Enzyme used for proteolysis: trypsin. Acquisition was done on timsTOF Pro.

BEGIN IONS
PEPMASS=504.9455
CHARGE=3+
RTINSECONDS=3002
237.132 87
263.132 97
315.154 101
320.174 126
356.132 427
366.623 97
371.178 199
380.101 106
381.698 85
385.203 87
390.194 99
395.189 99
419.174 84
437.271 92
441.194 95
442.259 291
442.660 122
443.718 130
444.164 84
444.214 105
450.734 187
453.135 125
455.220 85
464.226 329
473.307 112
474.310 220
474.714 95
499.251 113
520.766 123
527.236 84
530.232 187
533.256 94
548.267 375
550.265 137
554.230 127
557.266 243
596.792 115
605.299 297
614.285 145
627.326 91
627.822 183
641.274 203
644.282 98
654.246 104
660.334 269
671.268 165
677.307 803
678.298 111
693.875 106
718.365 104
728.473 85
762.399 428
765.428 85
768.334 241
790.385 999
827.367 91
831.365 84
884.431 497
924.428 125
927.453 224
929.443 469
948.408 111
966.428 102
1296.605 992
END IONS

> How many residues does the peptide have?
Its length is 12 residues.

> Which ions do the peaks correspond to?
b2	320.174
b7-H2O++	455.220
b7++	464.226
y4	473.307
b8++	520.766
b4	548.267
b10++	627.326
b5	677.307
a6	762.399
b6	790.385
b7	927.453

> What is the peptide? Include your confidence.
RYPMELHIVNIK
P(correct): 98%

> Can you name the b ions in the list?
b2, b4, b5, b6, b7, b8 and b10.

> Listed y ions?
y4.